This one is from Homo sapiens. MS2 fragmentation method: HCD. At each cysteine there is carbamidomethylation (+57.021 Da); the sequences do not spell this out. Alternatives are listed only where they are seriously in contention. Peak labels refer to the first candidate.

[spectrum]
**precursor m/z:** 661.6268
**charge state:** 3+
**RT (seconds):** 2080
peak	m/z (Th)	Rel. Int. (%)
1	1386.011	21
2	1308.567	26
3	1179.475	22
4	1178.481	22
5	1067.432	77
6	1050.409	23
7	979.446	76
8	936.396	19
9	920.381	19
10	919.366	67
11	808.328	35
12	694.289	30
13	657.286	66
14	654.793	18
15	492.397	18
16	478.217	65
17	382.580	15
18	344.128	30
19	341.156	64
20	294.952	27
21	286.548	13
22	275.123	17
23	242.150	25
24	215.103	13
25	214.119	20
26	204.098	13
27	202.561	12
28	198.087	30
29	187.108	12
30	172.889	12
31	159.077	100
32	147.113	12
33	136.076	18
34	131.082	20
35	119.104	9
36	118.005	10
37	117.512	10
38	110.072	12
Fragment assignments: 204.098 = y2 +GQ, 341.156 = y3 +H, 478.217 = y4 +H, 694.289 = y6 +SE, 808.328 = y7 +N, 936.396 = y8 +Q, 1067.432 = y9 +M, 1308.567 = y11 +LQ, 654.793 = y11^2+, 159.077 = b2 +TG, 919.366 = y8-NH3, 1050.409 = y9-NH3, 1178.481 = y10-NH3, 657.286 = b8-H2O, 131.082 = a2, 187.108 = internal-DV-CO, 215.103 = internal-DV, 242.150 = internal-LQ, 275.123 = internal-HH, 110.072 = imm H, 1179.475 = y10-NH3 13C
Sequence: TGTGGSDVLQMQNSEHHGQ, probability 99%
Formula: C78H123N27O32S
Bonds covered: 9 of 18
Source protein: Zinc finger protein 490 (ZNF490, Q9ULM2)
Position in protein: 30-48
Protein's organism: Homo sapiens
Order taken from the database: T1-G2, T3-V8, L9-Q10, S14-E15, G18-Q19